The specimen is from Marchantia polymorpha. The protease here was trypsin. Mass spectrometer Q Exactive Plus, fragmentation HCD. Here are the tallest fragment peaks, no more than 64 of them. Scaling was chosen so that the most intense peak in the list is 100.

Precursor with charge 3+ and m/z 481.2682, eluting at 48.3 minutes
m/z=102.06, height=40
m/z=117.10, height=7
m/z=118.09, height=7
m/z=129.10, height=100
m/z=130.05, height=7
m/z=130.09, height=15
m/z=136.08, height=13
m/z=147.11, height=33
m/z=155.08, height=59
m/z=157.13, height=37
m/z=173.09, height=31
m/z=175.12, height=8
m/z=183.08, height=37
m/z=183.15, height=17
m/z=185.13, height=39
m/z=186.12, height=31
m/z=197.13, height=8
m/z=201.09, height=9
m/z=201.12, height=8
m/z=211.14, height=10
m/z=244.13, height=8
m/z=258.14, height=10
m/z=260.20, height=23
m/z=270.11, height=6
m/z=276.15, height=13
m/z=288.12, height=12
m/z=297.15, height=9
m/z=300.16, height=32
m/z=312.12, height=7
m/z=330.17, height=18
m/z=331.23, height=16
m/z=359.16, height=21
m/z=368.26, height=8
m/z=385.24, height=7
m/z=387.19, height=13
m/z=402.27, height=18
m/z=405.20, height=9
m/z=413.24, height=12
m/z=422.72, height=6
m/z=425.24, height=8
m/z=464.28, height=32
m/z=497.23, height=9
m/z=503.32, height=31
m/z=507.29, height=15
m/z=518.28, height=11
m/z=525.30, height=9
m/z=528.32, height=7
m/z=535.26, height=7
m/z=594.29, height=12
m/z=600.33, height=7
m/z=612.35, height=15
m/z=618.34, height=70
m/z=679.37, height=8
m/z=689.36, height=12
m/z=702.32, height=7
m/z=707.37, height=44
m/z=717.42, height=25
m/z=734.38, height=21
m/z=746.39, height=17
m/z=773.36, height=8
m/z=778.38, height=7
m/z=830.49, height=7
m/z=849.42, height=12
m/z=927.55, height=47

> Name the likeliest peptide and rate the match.
EAEGKPLVDTAALK, probability 0.99

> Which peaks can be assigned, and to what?
y1: 147.11
y2: 260.20
y3: 331.23
y4: 402.27
y5: 503.32
y6: 618.34
y7: 717.42
y8: 830.49
y9: 927.55
y9++: 464.28
y10++: 528.32
b2: 201.09
y1-H2O: 129.10
y1-NH3: 130.09
y4-NH3: 385.24
y6-H2O: 600.33
y12-H2O++: 612.35
b2-H2O: 183.08
b3-H2O: 312.12
b5-H2O: 497.23
b6-H2O: 594.29
b7-H2O: 707.37
a1: 102.06
a2: 173.09
AL-CO internal: 157.13
PL-CO internal: 183.15
AL internal: 185.13
GK internal: 186.12
PL internal: 211.14
TAA internal: 244.13
DTA-H2O internal: 270.11
DTA internal: 288.12
DTAA internal: 359.16
VDTA internal: 387.19
PLVD internal: 425.24

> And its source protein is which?
HECT-type E3 ubiquitin transferase (AXG93_3857s1340, A0A176W5Q2), residues 3003 to 3016 (other genes whose proteins hold it: 1).

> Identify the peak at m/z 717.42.
m/z 717.42 corresponds to y7, i.e. the last 7 residues (VDTAALK), charge 1+.